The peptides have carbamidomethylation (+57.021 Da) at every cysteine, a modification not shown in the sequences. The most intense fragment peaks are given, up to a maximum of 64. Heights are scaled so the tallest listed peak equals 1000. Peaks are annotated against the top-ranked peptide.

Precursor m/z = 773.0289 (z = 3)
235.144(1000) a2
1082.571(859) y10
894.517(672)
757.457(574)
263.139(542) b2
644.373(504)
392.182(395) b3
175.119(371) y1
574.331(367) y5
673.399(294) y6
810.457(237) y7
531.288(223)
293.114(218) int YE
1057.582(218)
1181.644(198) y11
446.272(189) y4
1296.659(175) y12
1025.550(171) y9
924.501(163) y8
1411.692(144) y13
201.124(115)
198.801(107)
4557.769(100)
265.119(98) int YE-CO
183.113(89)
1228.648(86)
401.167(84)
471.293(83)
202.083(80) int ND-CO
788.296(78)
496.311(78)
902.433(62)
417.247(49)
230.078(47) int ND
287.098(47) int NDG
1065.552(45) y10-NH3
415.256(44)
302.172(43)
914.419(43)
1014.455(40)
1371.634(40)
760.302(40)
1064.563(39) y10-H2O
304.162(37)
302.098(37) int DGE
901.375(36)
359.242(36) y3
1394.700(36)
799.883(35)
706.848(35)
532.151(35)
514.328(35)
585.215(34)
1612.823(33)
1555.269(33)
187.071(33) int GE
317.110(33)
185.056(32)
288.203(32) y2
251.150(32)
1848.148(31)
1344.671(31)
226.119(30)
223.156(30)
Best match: VYEVNDGEDDVGTNHVQSALR
Certainty: 99%
Alternatives: n/a
Mods: none
Chemical formula: C96H149N29O38
Theoretical neutral mass: 2316.0618 Da
Mass error: +1.3 ppm
Matched intensity: 60%
Cleavages seen: 15 of 20
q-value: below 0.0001
Protein match: Putative membrane associated progesterone receptor (G4V9R2)
Species: Schistosoma mansoni
Neutral mass: 2316.065 Da
Residues whose order the peaks leave open: V1-Y2, V4-E8

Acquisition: Sample species: Schistosoma mansoni. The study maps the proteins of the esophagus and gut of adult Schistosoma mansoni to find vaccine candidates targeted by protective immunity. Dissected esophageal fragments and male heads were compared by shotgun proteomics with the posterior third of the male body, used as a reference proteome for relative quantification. Experimental condition: material: esophageal fragment; time: adult, 45 days after mouse infection. The proteins were cleaved with trypsin.